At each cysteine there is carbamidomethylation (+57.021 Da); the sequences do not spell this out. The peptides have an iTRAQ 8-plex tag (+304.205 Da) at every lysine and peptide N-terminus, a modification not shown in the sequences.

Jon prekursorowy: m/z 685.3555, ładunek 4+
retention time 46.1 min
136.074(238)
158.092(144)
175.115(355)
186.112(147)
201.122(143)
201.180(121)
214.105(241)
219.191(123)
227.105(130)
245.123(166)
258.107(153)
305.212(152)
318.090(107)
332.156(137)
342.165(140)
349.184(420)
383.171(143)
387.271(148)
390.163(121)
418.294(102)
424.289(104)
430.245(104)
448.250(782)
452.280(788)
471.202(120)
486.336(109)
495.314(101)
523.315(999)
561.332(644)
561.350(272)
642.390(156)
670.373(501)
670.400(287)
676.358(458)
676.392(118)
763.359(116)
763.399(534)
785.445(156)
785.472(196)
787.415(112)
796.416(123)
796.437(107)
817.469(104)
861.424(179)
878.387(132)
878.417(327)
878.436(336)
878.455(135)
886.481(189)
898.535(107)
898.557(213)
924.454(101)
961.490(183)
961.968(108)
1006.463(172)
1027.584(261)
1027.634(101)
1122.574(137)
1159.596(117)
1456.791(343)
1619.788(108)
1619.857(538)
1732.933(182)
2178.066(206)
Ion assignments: 136.07 (immonium Y); 158.09 (y1-NH3+); 201.12 (internal SL); 245.12 (y2-NH3+); 305.21 (tag ion); 318.09 (internal DSD); 332.16 (y3-NH3+); 349.18 (y3+); 390.16 (internal PEY); 424.29 (a1+); 430.25 (y4-H2O+); 448.25 (y4+); 452.28 (b1+); 495.31 (a2+); 523.32 (b2+); 561.33 (y5+); 642.39 (a3+); 670.37 (b3+); 676.36 (y6+); 763.40 (y7+); 817.47 (b4+); 861.42 (y15++); 878.42 (y8+); 886.48 (b5-H2O+); 961.49 (y17++); 1006.46 (y9+); 1456.79 (b10+); 1619.86 (b11+); 1732.93 (b12+); 2178.07 (b16+)
Proposed peptide: FAFFSLGRPEYLQDSDIVSSR - 99%
Molecular formula: C118[13C]7H188N31[15N]O37 | Calculated monoisotopic mass: 2737.4018 Da | Explained intensity: 63% | Measured neutral mass: 2737.393 Da | Order taken from the database: S5-L6, G7-E10, S19-R21

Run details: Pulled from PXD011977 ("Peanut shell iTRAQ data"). Sampled organism(s): Arachis hypogaea. Sample conditions: run type: fraction series; material: shell; extract: high-pH reversed-phase peptide fraction; itraq channels: mixed treatment conditions. Digested with trypsin. Analysis was carried out on TripleTOF 5600.